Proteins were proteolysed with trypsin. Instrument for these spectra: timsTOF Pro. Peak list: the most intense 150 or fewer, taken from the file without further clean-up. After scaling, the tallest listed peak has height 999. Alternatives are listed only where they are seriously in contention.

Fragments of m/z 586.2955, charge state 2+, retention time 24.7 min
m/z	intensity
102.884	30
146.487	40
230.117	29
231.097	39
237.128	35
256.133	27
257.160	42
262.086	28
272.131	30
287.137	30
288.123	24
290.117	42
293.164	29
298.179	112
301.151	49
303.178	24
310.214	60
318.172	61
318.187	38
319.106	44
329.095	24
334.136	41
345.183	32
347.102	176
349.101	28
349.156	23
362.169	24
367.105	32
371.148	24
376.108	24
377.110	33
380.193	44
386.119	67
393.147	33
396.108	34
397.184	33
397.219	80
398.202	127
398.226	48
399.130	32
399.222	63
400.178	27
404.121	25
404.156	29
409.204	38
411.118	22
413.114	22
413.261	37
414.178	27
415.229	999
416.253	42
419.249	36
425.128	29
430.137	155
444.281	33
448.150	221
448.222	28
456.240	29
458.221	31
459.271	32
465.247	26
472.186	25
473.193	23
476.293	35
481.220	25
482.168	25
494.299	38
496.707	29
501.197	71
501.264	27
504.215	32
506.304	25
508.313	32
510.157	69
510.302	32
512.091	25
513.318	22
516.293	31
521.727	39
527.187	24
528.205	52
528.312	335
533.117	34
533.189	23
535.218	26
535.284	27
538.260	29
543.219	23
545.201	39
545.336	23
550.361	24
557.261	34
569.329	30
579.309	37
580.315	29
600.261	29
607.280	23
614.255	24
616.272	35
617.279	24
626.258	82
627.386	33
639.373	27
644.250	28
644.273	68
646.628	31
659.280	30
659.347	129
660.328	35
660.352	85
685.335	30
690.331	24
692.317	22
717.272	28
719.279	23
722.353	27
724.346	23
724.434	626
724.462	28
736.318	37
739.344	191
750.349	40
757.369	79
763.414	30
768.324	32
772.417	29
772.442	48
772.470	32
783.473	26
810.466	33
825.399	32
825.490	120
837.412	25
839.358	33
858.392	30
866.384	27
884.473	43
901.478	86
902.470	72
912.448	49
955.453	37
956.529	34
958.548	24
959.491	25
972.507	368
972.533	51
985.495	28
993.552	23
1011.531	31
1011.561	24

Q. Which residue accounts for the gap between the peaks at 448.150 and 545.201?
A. The residue matching the gap of 97.051 is proline (P), residue mass 97.053.

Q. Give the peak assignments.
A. 318.172 is y(3) +NGK; 415.229 is y(4) +P; 528.312 is y(5) +I; 627.386 is y(6) +V; 724.434 is y(7) +P; 825.490 is y(8) +T; 1011.531 is y(10) +GE; 347.102 is b(3) +C(cam)GE; 448.150 is b(4) +T; 545.201 is b(5) +P; 644.273 is b(6) +V; 301.151 is y(3)-NH3; 397.219 is y(4)-H2O; 398.202 is y(4)-NH3; 993.552 is y(10)-H2O; 329.095 is b(3)-H2O; 430.137 is b(4)-H2O; 527.187 is b(5)-H2O; 626.258 is b(6)-H2O; 739.344 is b(7)-H2O; 319.106 is a(3); 616.272 is a(6); 231.097 is int(ET); 310.214 is int(PVI); 617.279 is a(6) 13C

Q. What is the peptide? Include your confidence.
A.
- C(cam)GETPVIPNGK 99%

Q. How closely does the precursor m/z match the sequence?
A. Calculated m/z: 586.2924; error: +5.2 ppm.

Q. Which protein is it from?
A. Complement factor H (A0A8C9YDB2, Sander lucioperca), residues 505 to 515.

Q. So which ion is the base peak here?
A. m/z: 415.229 | Ion: y(4) | Description: the last 4 residues (PNGK), charge 1+